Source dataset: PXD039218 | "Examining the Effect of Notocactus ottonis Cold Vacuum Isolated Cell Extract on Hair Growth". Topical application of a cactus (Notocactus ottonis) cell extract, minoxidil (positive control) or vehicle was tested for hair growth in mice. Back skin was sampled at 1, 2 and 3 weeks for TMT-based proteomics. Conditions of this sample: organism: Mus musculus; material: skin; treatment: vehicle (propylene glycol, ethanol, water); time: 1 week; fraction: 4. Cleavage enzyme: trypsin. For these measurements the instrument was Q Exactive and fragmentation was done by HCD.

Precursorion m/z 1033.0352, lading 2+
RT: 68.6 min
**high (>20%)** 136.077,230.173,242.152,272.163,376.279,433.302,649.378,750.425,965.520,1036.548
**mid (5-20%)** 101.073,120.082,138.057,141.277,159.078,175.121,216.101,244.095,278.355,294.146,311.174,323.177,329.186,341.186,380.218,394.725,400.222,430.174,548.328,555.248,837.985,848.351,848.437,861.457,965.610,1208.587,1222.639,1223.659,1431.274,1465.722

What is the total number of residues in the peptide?
17 amino acid residues.

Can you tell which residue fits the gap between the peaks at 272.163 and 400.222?
The spacing of 128.059 matches glutamine (Q), whose residue mass is 128.059.

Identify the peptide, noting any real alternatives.
SALQSINEWASQTTDGK(+229.16)
Probability: 0.99
Lower-ranked matches: -

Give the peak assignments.
433.302 is y2 | 965.520 is y7 | 230.173 is cleaved tag | 750.425 is y5 | 1036.548 is y8 | 649.378 is y4 | 242.152 is internal-LQ | 376.279 is y1 | 272.163 is b3 | 1465.722 is y11 | 159.078 is b2 | 1222.639 is y9 | 244.095 is internal-NE | 548.328 is y3 | 216.101 is internal-QS | 861.457 is y6-NH3 | 311.174 is internal-LQS-H2O | 101.073 is immonium Q | 400.222 is b4 | 430.174 is internal-NEW | 329.186 is internal-LQS

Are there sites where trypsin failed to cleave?
No missed cleavages.